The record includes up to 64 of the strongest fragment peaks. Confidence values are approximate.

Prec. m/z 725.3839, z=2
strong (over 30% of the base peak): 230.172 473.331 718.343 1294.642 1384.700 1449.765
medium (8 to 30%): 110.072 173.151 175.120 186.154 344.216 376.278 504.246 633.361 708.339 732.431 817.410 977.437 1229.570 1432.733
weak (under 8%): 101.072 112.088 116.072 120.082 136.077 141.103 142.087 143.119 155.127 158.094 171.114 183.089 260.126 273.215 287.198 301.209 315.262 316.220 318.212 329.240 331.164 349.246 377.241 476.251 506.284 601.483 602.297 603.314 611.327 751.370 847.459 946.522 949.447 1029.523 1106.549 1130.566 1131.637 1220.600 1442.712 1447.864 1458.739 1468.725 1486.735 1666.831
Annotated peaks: y1+ at 376.28 | y2+ at 473.33 | y3+ at 633.36 | y4+ at 732.43 | y5+ at 847.46 | y6+ at 946.52 | y7+ at 1106.55 | b1+ at 344.22 | b2+ at 504.25 | b3+ at 603.31 | b4+ at 718.34 | b5+ at 817.41 | b6+ at 977.44 | a1+ at 316.22 | a2+ at 476.25 | a6+ at 949.45 | prec+ at 1449.77 | whole tag at 230.17
What it could be:
1. (+229.16)-NC(+57.02)VDVC(+57.02)PK(+229.16) (confidence 99%)
Monoisotopic mass: 1448.7522 Da; Error: +0.8 ppm; Intensity explained: 56%; Bonds covered: 7 of 7; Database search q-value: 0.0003; Species: Cupriavidus necator; Precursor neutral mass: 1448.753 Da; Stretches of unproven order: none

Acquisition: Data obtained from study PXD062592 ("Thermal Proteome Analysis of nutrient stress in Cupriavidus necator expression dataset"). The sample under study is from Cupriavidus necator H16. Sample conditions: strain: H16; material: cells. Digestion of the proteins employed trypsin. Acquired on Q Exactive. Processing: isotope clusters collapsed and converted to charge 1; other peaks left as measured.